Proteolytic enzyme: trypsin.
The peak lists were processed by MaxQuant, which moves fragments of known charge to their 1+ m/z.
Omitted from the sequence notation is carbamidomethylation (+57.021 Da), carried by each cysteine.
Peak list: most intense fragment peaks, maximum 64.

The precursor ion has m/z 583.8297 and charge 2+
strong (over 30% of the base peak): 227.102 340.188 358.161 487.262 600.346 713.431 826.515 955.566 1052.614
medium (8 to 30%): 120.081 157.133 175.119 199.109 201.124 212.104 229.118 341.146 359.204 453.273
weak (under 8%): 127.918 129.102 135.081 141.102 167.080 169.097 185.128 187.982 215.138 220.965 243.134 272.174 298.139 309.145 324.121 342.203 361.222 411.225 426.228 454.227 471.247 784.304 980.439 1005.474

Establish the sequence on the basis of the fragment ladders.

The precursor at m/z 583.8297, charge 2+, has a neutral mass of 1165.645 Da.

y fragments, read from the C-terminus, starting with one water and one proton (19.018):
y1 175.119: +156.101 = R
y2 272.174: +97.055 = P
y3 359.204: +87.030 = S
y4 487.262: +128.058 = Q
y5 600.346: +113.084 = L/I
y6 713.431: +113.085 = L/I
y7 826.515: +113.084 = L/I
y8 955.566: +129.051 = E
y9 1052.614: +97.048 = P
Whole peptide (MH+) minus the last y ion: 114.04 = maybe N, or G + G

From a start of one proton (1.007), the b ions read from the N-terminal end:
b2 212.104: +211.097 = a gap, perhaps N + P
b3 341.146: +129.042 = E
b4 454.227: +113.081 = L/I

The steps fix <114.04>PELLLQSPR, where a mass stands for residues that they leave open. Mass does not tell L from I, so L stands for either.

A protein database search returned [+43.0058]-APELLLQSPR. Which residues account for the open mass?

Gap 114.04 -> [+43.0058]-A (114.043)
Its calculated mass is 1165.646 Da, and the precursor gives 1165.645.

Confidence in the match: very likely, 85%
Marked peaks:
175.119 y(1)
272.174 y(2)
359.204 y(3)
487.262 y(4)
600.346 y(5)
713.431 y(6)
826.515 y(7)
955.566 y(8)
1052.614 y(9)
212.104 b(2)
341.146 b(3)
454.227 b(4)
199.109 int(PE-CO)
215.138 int(EL-CO)
227.102 int(PE)
243.134 int(EL)
340.188 int(PEL)
453.273 int(PELL)